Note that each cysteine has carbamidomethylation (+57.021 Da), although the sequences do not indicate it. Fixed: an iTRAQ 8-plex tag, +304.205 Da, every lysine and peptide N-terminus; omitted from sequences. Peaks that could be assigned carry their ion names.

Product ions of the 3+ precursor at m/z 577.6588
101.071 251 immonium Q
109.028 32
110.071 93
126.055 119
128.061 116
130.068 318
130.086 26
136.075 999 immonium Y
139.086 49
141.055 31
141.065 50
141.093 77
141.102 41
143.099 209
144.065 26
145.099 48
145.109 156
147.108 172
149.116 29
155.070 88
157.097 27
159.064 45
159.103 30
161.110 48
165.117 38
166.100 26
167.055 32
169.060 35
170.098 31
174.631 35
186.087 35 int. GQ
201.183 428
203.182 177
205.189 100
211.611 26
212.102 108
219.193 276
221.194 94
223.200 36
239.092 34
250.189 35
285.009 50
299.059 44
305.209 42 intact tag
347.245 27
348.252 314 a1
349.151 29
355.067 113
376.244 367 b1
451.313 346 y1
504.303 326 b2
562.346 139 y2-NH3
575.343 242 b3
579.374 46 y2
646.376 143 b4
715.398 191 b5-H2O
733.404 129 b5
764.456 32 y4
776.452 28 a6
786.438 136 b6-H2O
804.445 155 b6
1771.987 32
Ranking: {"AQAASAYGQQK": "99%"}
Formula: C61[13C]14H123N21[15N]2O23
Explained intensity: 52%
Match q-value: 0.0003
Protein: Hsc70-interacting protein 2 (HIP-R, Q86DS1)
Residues: 131-141
Species: Drosophila melanogaster

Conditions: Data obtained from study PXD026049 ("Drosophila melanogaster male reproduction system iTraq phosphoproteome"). Organism: Drosophila melanogaster. Sample details: material: male reproductive system (testis, accessory gland, ejaculatory duct, ejaculatory bulb); extract: TiO2 phosphopeptide enrichment; mixed conditions: Wolbachia wMel-infected and uninfected males, 3 replicates each. Proteolytic enzyme: trypsin. Data were collected with HCD fragmentation on Q Exactive HF.